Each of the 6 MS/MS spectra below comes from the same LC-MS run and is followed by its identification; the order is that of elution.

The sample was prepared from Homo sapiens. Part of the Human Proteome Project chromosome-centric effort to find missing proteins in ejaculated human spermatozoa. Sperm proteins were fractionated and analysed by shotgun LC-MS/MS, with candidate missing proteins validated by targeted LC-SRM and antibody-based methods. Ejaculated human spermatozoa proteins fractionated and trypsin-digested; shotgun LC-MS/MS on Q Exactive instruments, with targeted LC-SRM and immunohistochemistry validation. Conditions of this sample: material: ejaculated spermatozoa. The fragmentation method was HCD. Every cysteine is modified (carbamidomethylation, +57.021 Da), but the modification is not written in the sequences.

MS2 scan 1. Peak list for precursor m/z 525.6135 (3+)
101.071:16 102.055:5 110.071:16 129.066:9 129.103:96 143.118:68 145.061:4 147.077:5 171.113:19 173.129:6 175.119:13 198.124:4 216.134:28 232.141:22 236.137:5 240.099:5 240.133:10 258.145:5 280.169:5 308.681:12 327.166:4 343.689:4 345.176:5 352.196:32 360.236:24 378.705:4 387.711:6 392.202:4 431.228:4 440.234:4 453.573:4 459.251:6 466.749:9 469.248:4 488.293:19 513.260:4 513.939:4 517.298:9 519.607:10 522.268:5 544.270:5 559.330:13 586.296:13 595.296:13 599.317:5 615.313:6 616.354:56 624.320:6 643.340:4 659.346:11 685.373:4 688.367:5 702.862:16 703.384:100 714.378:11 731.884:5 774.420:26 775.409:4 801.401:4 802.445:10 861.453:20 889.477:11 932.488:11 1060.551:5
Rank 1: GLSKEQASASGAQKGR
Chance of being right: 99%
Modifications: none
Chemical formula: C63H111N23O24
Precursor error: +0.9 ppm
Measured neutral mass: 1573.819 Da
Annotated peaks:
175.12,y1
232.14,y2
360.24,y3
488.29,y4
559.33,y5
280.17,y5++
616.35,y6
308.68,y6++
703.38,y7
352.20,y7++
774.42,y8
387.71,y8++
861.45,y9
431.23,y9++
932.49,y10
466.75,y10++
1060.55,y11
595.30,y12++
659.35,y13++
702.86,y14++
171.11,b2
258.15,b3
643.34,b6
714.38,b7
801.40,b8
544.27,b12++
236.14,y4-NH3++
685.37,y7-H2O
378.71,y8-H2O++
522.27,y11-NH3++
586.30,y12-H2O++
240.13,b3-H2O
392.20,b8-H2O++
143.12,a2
519.61,precursor-H2O+++
129.07,internal GA
145.06,internal SG
198.12,internal SK-H2O
216.13,internal SK
327.17,internal SKE-H2O
345.18,internal SKE
101.07,immonium Q
102.06,immonium E

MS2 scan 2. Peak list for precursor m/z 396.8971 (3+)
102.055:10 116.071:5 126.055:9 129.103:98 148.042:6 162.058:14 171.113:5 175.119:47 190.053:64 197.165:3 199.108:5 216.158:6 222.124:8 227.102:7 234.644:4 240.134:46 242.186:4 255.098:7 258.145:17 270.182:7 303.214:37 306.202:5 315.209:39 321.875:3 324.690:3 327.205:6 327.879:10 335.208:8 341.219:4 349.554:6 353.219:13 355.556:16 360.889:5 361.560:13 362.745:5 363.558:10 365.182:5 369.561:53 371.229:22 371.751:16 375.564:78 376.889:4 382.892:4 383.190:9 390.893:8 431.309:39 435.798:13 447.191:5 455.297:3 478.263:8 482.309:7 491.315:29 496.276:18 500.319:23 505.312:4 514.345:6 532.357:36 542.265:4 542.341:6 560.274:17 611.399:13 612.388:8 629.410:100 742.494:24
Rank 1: [Acetyl]-M[Oxidation]EKLPTKKR
Chance of being right: 99%
Modifications: acetylation on the N-terminus and oxidation on M1
Chemical formula: C51H93N15O15S
Precursor error: -0.1 ppm
Measured neutral mass: 1187.669 Da
Annotated peaks:
175.12,y1
303.21,y2
431.31,y3
216.16,y3++
532.36,y4
629.41,y5
315.21,y5++
742.49,y6
371.75,y6++
435.80,y7++
500.32,y8++
190.05,b1
447.19,b3
560.27,b4
514.35,y4-H2O
611.40,y5-H2O
612.39,y5-NH3
306.20,y5-H2O++
362.75,y6-H2O++
491.32,y8-H2O++
255.10,b2-CH4SO
383.19,b3-CH4SO
496.28,b4-CH4SO
542.27,b4-H2O
162.06,a1
375.56,precursor-CH4SO+++
390.89,precursor-H2O+++
171.11,internal PT-CO
199.11,internal PT
240.13,internal EK-H2O
242.19,internal KL
258.15,internal EK
327.21,internal PTK
353.22,internal EKL-H2O
371.23,internal EKL
455.30,internal PTKK
102.06,immonium E

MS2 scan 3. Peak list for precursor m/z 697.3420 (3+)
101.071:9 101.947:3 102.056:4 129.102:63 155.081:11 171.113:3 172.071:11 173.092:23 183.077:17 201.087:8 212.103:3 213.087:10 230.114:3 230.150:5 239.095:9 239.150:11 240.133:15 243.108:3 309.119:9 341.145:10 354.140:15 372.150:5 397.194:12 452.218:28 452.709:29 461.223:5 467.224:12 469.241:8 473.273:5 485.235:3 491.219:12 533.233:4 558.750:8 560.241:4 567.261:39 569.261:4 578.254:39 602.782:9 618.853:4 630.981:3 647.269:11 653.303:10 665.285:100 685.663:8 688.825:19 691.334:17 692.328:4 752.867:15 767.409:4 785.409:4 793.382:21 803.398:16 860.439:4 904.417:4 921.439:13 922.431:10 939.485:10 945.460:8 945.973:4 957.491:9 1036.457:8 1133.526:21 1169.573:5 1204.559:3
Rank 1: EAGNLTKATAPDQKSSGGRDS
Chance of being right: 99%
Modifications: none
Chemical formula: C83H140N28O35
Precursor error: +0.3 ppm
Measured neutral mass: 2089.004 Da
Annotated peaks:
491.22,y5
578.25,y6
665.29,y7
793.38,y8
397.19,y8++
921.44,y9
461.22,y9++
1036.46,y10
1133.53,y11
567.26,y11++
1204.56,y12
602.78,y12++
653.30,y13++
688.83,y14++
752.87,y15++
803.40,y16++
945.46,y19++
201.09,b2
372.15,b4
485.24,b5
785.41,b8
957.49,b10
1169.57,b12
560.24,y6-H2O
647.27,y7-H2O
904.42,y9-NH3
452.22,y9-H2O++
452.71,y9-NH3++
558.75,y11-NH3++
183.08,b2-H2O
354.14,b4-H2O
467.22,b5-H2O
569.26,b6-NH3
767.41,b8-H2O
939.49,b10-H2O
102.06,a1
173.09,a2
230.11,a3
691.33,precursor-H2O+++
172.07,internal GN
213.09,internal PD
230.15,internal TK
243.11,internal AGN
341.15,internal PDQ
469.24,internal PDQK
101.07,immonium Q

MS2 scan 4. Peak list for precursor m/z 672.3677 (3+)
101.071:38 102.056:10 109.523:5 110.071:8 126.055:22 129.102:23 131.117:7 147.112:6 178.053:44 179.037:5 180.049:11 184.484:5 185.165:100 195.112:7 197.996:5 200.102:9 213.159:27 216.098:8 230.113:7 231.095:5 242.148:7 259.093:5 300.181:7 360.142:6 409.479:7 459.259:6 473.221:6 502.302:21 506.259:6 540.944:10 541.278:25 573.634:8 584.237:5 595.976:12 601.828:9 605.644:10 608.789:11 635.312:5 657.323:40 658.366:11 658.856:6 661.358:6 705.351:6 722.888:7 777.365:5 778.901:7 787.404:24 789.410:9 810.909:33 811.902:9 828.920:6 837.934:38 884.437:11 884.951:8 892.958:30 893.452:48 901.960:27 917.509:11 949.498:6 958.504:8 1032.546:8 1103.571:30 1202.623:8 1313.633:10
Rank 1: VLQTEELVAN[Deamidated]KQQRETK
Chance of being right: 90%
Modifications: deamidation on N10
Chemical formula: C85H147N25O31
Precursor error: +5.8 ppm
Measured neutral mass: 2014.081 Da
Annotated peaks:
147.11,y1
661.36,y5
789.41,y6
917.51,y7
459.26,y7++
1032.55,y8
1103.57,y9
1202.62,y10
601.83,y10++
658.37,y11++
722.89,y12++
787.40,y13++
837.93,y14++
901.96,y15++
958.50,y16++
213.16,b2
129.10,y1-H2O
778.90,y13-NH3++
828.92,y14-H2O++
892.96,y15-H2O++
893.45,y15-NH3++
949.50,y16-H2O++
185.17,a2
230.11,internal QT
231.10,internal TE
242.15,internal LQ
259.09,internal EE
473.22,internal TEEL
101.07,immonium Q
102.06,immonium E

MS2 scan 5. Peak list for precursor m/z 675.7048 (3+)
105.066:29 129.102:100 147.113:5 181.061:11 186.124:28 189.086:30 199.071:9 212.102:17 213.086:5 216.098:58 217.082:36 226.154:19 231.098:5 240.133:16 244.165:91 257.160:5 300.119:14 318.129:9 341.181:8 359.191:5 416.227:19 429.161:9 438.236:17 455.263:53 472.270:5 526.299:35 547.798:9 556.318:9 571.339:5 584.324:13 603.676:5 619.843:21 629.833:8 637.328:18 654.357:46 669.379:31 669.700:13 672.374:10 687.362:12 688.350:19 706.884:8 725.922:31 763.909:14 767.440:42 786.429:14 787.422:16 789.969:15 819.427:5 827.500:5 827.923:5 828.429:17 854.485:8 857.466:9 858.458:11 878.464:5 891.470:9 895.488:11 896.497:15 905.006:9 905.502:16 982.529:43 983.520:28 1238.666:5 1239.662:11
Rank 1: SQ[Deamidated]TEKLVAGKSQIQAPNPK
Chance of being right: 99%
Modifications: deamidation on Q2
Chemical formula: C87H149N25O30
Precursor error: +1.2 ppm
Measured neutral mass: 2024.093 Da
Annotated peaks:
147.11,y1
244.17,y2
455.26,y4
526.30,y5
654.36,y6
767.44,y7
895.49,y8
982.53,y9
584.32,y11++
1238.67,y12
619.84,y12++
669.38,y13++
725.92,y14++
789.97,y15++
854.49,y16++
905.01,y17++
603.68,y17+++
217.08,b2
318.13,b3
688.35,b6
787.42,b7
858.46,b8
629.83,b12++
891.47,b17++
129.10,y1-H2O
226.15,y2-H2O
341.18,y3-NH3
438.24,y4-NH3
637.33,y6-NH3
878.46,y8-NH3
896.50,y17-NH3++
199.07,b2-H2O
300.12,b3-H2O
429.16,b4-H2O
189.09,a2
669.70,precursor-H2O+++
186.12,internal GK
212.10,internal PN
213.09,internal Q[Deamidated]T-H2O
216.10,internal SQ
231.10,internal Q[Deamidated]T
257.16,internal AGK
359.19,internal TEK
905.50,y17++ 13C

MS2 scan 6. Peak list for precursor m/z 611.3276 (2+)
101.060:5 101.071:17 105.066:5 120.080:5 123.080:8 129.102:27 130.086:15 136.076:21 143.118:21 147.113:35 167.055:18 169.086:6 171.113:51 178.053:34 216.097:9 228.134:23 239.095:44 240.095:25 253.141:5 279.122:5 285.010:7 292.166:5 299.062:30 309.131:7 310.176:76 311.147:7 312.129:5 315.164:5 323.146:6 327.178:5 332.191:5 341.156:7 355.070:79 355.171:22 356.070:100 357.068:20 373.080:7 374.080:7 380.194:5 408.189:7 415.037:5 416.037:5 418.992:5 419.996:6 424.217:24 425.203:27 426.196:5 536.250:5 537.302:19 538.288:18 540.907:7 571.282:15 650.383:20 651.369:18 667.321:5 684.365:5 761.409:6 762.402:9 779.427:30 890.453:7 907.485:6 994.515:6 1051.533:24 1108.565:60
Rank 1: LGGSQQLLN[Deamidated]YK
Chance of being right: 99%
Modifications: deamidation on N9
Chemical formula: C54H88N14O18
Precursor error: +0.4 ppm
Measured neutral mass: 1220.641 Da
Annotated peaks:
147.11,y1
310.18,y2
425.20,y3
538.29,y4
651.37,y5
779.43,y6
907.49,y7
994.52,y8
1051.53,y9
1108.57,y10
171.11,b2
228.13,b3
315.16,b4
571.28,b6
684.37,b7
129.10,y1-H2O
130.09,y1-NH3
292.17,y2-H2O
762.40,y6-NH3
890.45,y7-NH3
426.20,b5-NH3
143.12,a2
216.10,internal SQ
101.07,immonium Q
136.08,immonium Y